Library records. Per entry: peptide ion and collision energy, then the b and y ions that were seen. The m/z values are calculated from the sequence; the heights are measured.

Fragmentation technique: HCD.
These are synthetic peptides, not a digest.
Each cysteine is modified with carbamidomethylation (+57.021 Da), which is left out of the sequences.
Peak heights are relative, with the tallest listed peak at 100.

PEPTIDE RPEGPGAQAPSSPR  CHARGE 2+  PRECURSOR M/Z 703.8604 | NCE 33
175.119[45%] [y1]
254.161[60%] [b2]
272.172[21%] [y2]
359.204[10%] [y3]
383.204[80%] [b3]
397.201[11%] [b8²⁺]
432.720[14%] [b9²⁺]
440.225[13%] [b4]
543.289[15%] [y5]
568.278[8%] [b12²⁺]
594.299[8%] [b6]
614.326[8%] [y6]
625.810[25%] [y13²⁺]
665.337[15%] [b7]
793.395[22%] [b8]
864.432[57%] [b9]
967.496[19%] [y10]
1024.517[100%] [y11]
1048.517[22%] [b11]
1135.549[56%] [b12]
1153.560[38%] [y12]
1232.602[10%] [b13]
1250.612[87%] [y13]

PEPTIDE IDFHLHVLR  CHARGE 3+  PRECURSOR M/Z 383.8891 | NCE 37
175.119[57%] [y1]
229.118[4%] [b2]
262.669[10%] [y4²⁺]
288.203[21%] [y2]
319.211[3%] [y5²⁺]
387.271[30%] [y3]
387.740[14%] [y6²⁺]
461.275[1%] [y7²⁺]
513.246[6%] [b4]
518.788[1%] [y8²⁺]
524.330[100%] [y4]
637.414[77%] [y5]
774.473[12%] [y6]

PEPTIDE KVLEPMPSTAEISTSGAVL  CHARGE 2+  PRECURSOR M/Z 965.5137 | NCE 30
231.170[59%] [y2]
341.255[18%] [b3]
446.261[11%] [y5]
470.297[73%] [b4]
527.784[18%] [b10²⁺]
592.305[88%] [b11²⁺]
648.847[57%] [b12²⁺]
692.363[39%] [b13²⁺]
698.391[92%] [b6]
795.443[12%] [b7]
814.914[17%] [b16²⁺]
850.432[43%] [b17²⁺]
947.504[13%] [y10]
983.523[17%] [b9]
1054.560[26%] [b10]
1183.603[100%] [b11]
1296.687[44%] [b12]
1383.719[21%] [b13]

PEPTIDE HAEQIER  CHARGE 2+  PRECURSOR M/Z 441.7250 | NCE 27
175.119[24%] [y1]
209.103[45%] [b2]
466.204[4%] [b4]
545.304[11%] [y4]
674.347[66%] [y5]
708.331[5%] [b6]
745.384[100%] [y6]

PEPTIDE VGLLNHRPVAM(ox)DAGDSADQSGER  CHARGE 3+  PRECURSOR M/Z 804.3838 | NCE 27
157.097[3%] [b2]
175.119[14%] [y1]
270.181[54%] [b3]
361.183[6%] [y3]
383.265[11%] [b4]
395.738[7%] [b7²⁺]
448.215[8%] [y4]
493.798[17%] [b9²⁺]
497.308[9%] [b5]
529.317[10%] [b10²⁺]
576.274[52%] [y5]
602.835[21%] [b11²⁺]
634.367[24%] [b6]
660.348[81%] [b12²⁺]
691.301[38%] [y6]
695.867[41%] [b13²⁺]
713.281[5%] [y14²⁺]
724.377[19%] [b14²⁺]
762.338[25%] [y7]
781.891[68%] [b15²⁺]
790.468[28%] [b7]
811.342[40%] [y16²⁺]
825.407[9%] [b16²⁺]
849.370[56%] [y8]
860.925[7%] [b17²⁺]
889.392[42%] [y17²⁺]
918.439[37%] [b18²⁺]
957.922[81%] [y18²⁺]
964.397[23%] [y9]
982.468[6%] [b19²⁺]
1014.943[100%] [y19²⁺]
1021.418[68%] [y10]
1071.485[38%] [y20²⁺]
1092.455[49%] [y11]
1156.538[12%] [y22²⁺]
1207.482[18%] [y12]

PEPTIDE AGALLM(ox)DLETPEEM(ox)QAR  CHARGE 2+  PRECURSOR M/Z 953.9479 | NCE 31
129.066[4%] [b2]
175.119[10%] [y1]
200.103[42%] [b3]
246.156[5%] [y2]
313.187[57%] [b4]
374.215[10%] [y3]
426.271[19%] [b5]
521.250[10%] [y4]
573.307[11%] [b6]
650.293[12%] [y5]
688.333[16%] [b7]
801.417[6%] [b8]
876.388[100%] [y7]
930.460[3%] [b9]
977.436[59%] [y8]
1031.508[3%] [b10]
1106.478[46%] [y9]
1219.562[16%] [y10]
1334.589[23%] [y11]
1481.625[12%] [y12]

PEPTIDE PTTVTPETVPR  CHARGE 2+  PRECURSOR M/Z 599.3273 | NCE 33
175.119[2%] [y1]
199.108[22%] [b2]
272.172[9%] [y2]
300.155[16%] [b3]
349.695[9%] [y6²⁺]
399.224[9%] [b4]
400.219[5%] [y7²⁺]
472.288[14%] [y4]
500.271[5%] [b5]
500.277[5%] [y9²⁺]
601.330[4%] [y5]
698.383[100%] [y6]
799.431[65%] [y7]
898.499[29%] [y8]
999.547[53%] [y9]
1100.595[23%] [y10]

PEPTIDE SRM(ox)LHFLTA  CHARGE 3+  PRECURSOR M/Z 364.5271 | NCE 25
191.103[7%] [y2]
321.163[60%] [b5²⁺]
394.697[100%] [b6²⁺]
451.239[45%] [b7²⁺]
501.763[8%] [b8²⁺]
504.260[4%] [b4]
641.319[34%] [b5]
788.387[9%] [b6]
901.471[3%] [b7]

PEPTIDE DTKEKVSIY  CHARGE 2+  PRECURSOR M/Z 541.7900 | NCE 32
182.081[100%] [y1]
217.082[23%] [b2]
295.165[25%] [y2]
345.177[8%] [b3]
351.195[5%] [b6²⁺]
394.711[10%] [b7²⁺]
433.753[24%] [y7²⁺]
451.253[12%] [b8²⁺]
474.219[20%] [b4]
484.277[38%] [y8²⁺]
602.314[14%] [b5]
609.361[15%] [y5]
701.383[21%] [b6]
738.403[35%] [y6]
788.415[30%] [b7]
866.498[26%] [y7]
901.499[18%] [b8]